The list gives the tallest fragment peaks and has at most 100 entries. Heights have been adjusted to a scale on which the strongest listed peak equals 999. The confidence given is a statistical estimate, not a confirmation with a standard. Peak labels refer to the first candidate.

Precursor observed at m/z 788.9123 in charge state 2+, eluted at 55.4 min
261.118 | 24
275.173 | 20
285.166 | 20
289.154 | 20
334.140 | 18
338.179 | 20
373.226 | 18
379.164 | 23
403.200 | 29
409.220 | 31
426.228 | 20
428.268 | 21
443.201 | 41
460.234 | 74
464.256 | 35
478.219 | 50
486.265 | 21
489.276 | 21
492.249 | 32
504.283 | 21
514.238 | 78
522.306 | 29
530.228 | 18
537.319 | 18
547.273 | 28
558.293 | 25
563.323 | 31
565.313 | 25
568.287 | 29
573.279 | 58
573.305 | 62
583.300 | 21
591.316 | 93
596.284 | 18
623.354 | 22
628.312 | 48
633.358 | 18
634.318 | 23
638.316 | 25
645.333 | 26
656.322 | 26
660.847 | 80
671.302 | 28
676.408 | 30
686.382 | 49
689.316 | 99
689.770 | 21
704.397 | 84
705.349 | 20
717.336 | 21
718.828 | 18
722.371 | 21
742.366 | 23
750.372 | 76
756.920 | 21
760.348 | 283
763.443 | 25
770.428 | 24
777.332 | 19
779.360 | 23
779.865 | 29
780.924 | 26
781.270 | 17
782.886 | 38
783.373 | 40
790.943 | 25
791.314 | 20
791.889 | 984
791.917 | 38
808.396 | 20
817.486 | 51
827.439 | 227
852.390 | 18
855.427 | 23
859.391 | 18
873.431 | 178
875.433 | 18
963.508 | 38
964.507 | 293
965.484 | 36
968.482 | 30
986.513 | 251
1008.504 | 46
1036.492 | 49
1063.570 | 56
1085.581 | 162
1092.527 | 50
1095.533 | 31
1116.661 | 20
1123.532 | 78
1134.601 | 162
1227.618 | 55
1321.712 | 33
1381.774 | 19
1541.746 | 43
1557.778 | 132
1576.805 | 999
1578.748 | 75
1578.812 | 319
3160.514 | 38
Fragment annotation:
- y2 +YR, 338.179
- y3 +A, 409.220
- y4 +I, 522.306
- y5 +T, 623.354
- y6 +F, 770.428
- y7 +G, 827.439
- y8 +H, 964.507
- y9 +V, 1063.570
- y10 +A, 1134.601
- y11(2+) +W, 660.847
- b4, 443.201
- b5 +A, 514.238
- b7 +VH, 750.372
- b6-NH3, 596.284
- a7, 722.371
- parent, 1576.805
Sequence: GQAWAVHGFTIAYR
Confidence: firm
Other possibilities: none close
Mods: none | Molecular formula: C74H105N21O18 | Theoretical neutral mass: 1575.7946 Da | Precursor mass error: +9.8 ppm | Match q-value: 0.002 | Measured neutral mass: 1575.810 Da | Order not fixed by the main ion series: G1-A3, Y13-R14

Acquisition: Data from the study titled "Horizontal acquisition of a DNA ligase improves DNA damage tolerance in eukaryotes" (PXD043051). The sample comes from Adineta vaga. Sample details: material: whole animal soluble protein extract. The protease here was trypsin. Mass spectrometer: timsTOF Pro.